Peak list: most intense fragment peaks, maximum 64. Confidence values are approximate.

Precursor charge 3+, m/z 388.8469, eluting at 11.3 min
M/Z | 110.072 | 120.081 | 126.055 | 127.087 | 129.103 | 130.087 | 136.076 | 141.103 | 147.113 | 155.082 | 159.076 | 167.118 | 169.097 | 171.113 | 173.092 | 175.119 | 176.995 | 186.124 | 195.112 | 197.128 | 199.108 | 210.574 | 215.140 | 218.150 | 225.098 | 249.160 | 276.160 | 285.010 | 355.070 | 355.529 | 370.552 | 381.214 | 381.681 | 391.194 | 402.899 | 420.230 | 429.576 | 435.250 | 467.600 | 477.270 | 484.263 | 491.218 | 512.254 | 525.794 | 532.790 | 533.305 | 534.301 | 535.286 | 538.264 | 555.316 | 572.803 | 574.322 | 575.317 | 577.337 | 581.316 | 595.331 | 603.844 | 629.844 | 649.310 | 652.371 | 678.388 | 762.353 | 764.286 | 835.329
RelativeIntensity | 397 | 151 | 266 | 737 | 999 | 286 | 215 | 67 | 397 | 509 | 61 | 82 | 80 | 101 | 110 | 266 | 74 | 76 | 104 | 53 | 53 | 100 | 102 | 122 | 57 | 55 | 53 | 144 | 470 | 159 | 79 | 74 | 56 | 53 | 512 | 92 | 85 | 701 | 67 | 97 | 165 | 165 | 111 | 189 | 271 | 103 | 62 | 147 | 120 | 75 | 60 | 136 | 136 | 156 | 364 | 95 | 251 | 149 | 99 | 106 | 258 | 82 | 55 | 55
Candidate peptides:
1. VSSESHFSER (90%)
Mods: none | Calculated monoisotopic mass: 1163.5207 Da | Error: -1.6 ppm | Taxon: Homo sapiens | Observed mass: 1163.519 Da | Residues whose order the peaks leave open: V1-E4, S5-H6, S8-E9
Ion assignments: y1 175.119; y3 391.194; y4 538.264; y6 762.353; y6(2+) 381.681; b2-H2O 169.097; H immonium 110.072; F immonium 120.081

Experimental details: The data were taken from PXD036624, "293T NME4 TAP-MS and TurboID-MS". Derived from Homo sapiens. Experimental condition: strain: HEK293T; material: cells; treatment: bait: NME4. Digested with trypsin. Measured on Q Exactive HF (HCD).